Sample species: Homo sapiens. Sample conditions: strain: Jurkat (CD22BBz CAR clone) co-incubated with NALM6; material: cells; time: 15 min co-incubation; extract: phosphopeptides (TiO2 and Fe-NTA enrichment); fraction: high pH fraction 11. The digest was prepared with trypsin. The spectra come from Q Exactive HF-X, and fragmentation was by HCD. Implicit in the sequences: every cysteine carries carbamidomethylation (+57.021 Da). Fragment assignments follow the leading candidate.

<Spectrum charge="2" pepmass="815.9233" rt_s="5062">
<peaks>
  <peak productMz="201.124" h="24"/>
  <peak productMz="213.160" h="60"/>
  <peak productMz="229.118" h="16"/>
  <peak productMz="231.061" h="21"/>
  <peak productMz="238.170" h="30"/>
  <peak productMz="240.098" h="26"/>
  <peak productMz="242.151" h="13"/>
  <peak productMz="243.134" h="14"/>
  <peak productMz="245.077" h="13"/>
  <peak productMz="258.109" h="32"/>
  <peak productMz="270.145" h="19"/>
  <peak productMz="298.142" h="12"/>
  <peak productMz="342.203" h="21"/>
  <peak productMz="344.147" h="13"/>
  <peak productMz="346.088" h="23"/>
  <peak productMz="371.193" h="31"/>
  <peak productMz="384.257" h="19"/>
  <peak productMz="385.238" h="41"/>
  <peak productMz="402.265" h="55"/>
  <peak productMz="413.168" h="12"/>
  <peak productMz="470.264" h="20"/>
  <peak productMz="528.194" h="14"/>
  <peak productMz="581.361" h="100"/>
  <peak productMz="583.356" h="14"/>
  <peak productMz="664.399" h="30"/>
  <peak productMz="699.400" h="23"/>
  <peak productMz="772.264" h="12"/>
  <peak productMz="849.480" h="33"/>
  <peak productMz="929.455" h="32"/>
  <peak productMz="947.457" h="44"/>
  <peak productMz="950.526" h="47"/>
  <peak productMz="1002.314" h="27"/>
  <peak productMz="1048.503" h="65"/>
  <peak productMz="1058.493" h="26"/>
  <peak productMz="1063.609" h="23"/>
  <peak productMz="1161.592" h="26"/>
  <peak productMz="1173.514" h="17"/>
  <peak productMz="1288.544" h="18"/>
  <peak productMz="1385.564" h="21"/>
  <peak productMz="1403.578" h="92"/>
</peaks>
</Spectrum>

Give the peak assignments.
m/z 213.16: b2
m/z 238.17: y2
m/z 240.10: internal EQ-H2O
m/z 242.15: internal QL
m/z 243.13: internal LE
m/z 258.11: internal EQ
m/z 342.20: b3
m/z 371.19: internal LEQ
m/z 385.24: y3
m/z 470.26: b4
m/z 581.36: y5
m/z 664.40: y6-H3PO4
m/z 849.48: y8-H3PO4
m/z 947.46: y8
m/z 950.53: y9-H3PO4
m/z 1048.50: y9
m/z 1063.61: y10-H3PO4
m/z 1161.59: y10

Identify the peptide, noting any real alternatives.
VLEQLTGQT[Phospho]PVFSK[Label:2H(4)] (confidence 0.99)

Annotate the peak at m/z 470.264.
That peak, m/z 470.264, is b4: the first 4 residues (VLEQ), charge 1+.

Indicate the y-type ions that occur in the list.
y2, y3, y5, y8, y9 and y10.

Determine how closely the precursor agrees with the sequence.
The m/z calculates to 815.9231, so the error is +0.2 ppm.

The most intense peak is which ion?
Ion: y5. m/z: 581.361. Corresponds to the last 5 residues (PVFSK), charge 1+.